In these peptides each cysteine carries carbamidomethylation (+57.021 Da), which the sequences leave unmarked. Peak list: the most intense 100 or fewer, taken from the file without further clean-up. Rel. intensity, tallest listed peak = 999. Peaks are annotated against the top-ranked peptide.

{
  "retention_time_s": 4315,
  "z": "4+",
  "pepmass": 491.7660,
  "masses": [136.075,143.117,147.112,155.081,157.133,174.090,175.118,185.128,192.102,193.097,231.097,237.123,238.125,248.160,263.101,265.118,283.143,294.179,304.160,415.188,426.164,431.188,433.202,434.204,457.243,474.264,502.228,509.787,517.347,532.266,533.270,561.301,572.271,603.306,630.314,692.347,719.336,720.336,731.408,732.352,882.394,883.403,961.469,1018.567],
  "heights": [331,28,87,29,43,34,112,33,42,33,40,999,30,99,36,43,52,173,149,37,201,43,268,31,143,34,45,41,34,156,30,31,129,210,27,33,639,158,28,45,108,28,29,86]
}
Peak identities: 175.118 [y1]; 304.160 [y2]; 433.202 [y3]; 532.266 [y4]; 603.306 [y5]; 732.352 [y6]; 517.347 [b4]; 474.264 [b8^2]; 1018.567 [b9]; 509.787 [b9^2]; 415.188 [y3-18]; 431.188 [int PGFE]; 502.228 [int PGFEA]; 434.204 [y3+i]; 533.270 [y4+i]
Possible peptides:
* KFLKPGFEAITEAVEER (99%)
Modified residues: none
Matched intensity: 26%
Bond coverage: 9 of 16
From protein: Fructose-bisphosphate aldolase (IGS65_008215, A0AAX1K1L9)
Position in protein: 267-283
Observed mass: 1963.035 Da
Probable second peptide in the scan: TYFDYFK/2 at m/z 492.23, with 147.112 [y1]; 265.118 [b2]; 294.179 [y2]; 457.243 [y3]; 572.271 [y4]; 719.336 [y5]; 882.394 [y6]

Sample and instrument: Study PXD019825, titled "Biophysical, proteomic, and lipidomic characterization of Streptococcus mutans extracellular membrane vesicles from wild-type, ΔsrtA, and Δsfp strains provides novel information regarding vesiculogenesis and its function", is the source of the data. Sampled organism(s): Streptococcus mutans serotype C. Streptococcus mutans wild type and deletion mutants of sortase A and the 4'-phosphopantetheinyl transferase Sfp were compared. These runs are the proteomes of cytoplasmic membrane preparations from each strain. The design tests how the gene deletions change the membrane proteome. The sample: material: cytoplasmic membrane; medium: Terleckyj defined medium; genotype: srtA deletion. Digestion protease: trypsin. Measured on Q Exactive HF.